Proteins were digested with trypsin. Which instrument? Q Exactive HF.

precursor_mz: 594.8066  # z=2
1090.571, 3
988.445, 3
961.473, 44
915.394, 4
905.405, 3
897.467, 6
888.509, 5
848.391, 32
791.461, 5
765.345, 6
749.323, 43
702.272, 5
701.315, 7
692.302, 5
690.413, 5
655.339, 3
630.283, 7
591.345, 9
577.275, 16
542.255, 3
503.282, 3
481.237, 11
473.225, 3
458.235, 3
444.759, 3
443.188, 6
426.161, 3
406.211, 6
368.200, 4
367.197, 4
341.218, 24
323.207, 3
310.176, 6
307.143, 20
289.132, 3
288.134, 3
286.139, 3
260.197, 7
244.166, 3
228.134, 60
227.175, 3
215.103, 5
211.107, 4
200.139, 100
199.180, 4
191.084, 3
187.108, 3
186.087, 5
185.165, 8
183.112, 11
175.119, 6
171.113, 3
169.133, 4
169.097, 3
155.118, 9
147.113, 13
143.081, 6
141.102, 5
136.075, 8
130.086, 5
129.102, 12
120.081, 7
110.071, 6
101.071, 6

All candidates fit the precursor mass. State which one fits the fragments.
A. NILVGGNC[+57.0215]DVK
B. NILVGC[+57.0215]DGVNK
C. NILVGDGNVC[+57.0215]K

Result: C, NILVGDGNVC[+57.0215]K. Count the b and y ions that match: 8 for A, 8 for B and 11 for C.

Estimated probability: 0.99
Marked peaks:
- y1 +K, 147.113
- y2 +C[+57.0215], 307.143
- y3 +V, 406.211
- y5 +GN, 577.275
- y6 +D, 692.302
- y7 +G, 749.323
- y8 +V, 848.391
- y9 +L, 961.473
- y9++, 481.237
- b2 +NI, 228.134
- b3 +L, 341.218
- y1-H2O, 129.102
- y1-NH3, 130.086
- y2-H2O, 289.132
- b2-NH3, 211.107
- b3-H2O, 323.207
- a2, 200.139
- internal IL-CO, 199.180
- internal IL, 227.175